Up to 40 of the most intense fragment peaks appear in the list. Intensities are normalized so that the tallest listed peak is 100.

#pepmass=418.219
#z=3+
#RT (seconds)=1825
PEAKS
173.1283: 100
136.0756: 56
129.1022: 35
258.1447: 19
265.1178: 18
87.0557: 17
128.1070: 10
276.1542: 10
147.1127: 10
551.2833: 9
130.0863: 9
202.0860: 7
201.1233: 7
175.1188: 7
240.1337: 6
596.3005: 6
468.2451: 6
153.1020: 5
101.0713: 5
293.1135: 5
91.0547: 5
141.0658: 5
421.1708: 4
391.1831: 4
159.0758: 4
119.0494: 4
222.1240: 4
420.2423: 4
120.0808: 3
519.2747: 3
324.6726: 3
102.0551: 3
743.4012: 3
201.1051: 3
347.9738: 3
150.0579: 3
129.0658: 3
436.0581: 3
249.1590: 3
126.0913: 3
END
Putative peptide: SLYEQLKDEK - secure, 99%
Modifications: none; Formula: C55H89N13O20; Theoretical neutral mass: 1251.6347 Da; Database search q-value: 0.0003; Protein: serine-type D-Ala-D-Ala carboxypeptidase (BG04_1702, A0A0B6AP99); Protein positions: 347-356; Taxon: Priestia megaterium; Residues whose order the peaks leave open: S1-L2, Y3-L6
Annotated peaks: 147.1127 [y1], 276.1542 [y2], 391.1831 [y3], 519.2747 [y4], 201.1233 [b2], 129.1022 [y1-18], 130.0863 [y1-17], 258.1447 [y2-18], 743.4012 [y6-17], 173.1283 [a2], 265.1178 [internal YE-28], 293.1135 [internal YE], 421.1708 [internal YEQ], 101.0713 [immonium Q], 102.0551 [immonium E], 136.0756 [immonium Y]

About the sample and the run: In terms of species, the sample is from Priestia megaterium NBRC 15308 = ATCC 14581. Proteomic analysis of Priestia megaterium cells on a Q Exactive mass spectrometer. The peptides result from digestion with trypsin. Run on Q Exactive.